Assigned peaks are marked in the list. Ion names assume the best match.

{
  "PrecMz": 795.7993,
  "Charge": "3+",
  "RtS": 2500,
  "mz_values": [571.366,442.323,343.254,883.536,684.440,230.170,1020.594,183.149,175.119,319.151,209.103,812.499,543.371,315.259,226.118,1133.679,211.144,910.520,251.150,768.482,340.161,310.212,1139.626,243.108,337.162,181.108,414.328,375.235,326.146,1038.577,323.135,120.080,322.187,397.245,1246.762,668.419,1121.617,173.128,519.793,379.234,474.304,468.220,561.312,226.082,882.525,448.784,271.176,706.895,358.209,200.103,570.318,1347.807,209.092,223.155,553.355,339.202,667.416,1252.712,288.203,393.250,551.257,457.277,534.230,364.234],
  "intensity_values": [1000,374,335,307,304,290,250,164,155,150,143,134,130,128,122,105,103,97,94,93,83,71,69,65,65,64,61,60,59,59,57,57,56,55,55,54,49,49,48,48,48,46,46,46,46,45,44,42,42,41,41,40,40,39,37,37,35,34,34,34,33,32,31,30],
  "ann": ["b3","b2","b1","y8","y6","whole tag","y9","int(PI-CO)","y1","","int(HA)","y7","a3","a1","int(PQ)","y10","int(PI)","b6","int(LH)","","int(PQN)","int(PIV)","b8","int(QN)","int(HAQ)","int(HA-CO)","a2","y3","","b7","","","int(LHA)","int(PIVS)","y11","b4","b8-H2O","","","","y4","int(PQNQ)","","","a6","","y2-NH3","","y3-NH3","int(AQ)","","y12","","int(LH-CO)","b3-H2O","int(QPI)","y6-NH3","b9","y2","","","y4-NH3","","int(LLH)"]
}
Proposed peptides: {"(tmt)-LVEPQNQTLLHAQPIVSIR": 0.99}
Mods: a TMT 6/10/11-plex tag on the N-terminus
Elemental formula: C104[13C]4H182N29[15N]O30
Error: +0.8 ppm
Backbone bonds with an ion: 16 of 18
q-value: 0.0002
Source protein: Amyloid beta precursor protein binding family B member 1 (Apbb1, P46933)
Stretches of unproven order: Q5-N6, P14-I15

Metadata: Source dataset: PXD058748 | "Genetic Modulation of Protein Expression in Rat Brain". The sample was sourced from Rattus norvegicus. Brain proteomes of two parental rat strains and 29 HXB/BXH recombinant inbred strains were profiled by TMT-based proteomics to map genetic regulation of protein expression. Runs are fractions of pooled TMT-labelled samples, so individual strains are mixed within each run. Conditions of this sample: material: whole brain. Proteins were proteolysed with trypsin. Data were collected with HCD fragmentation on Orbitrap Fusion.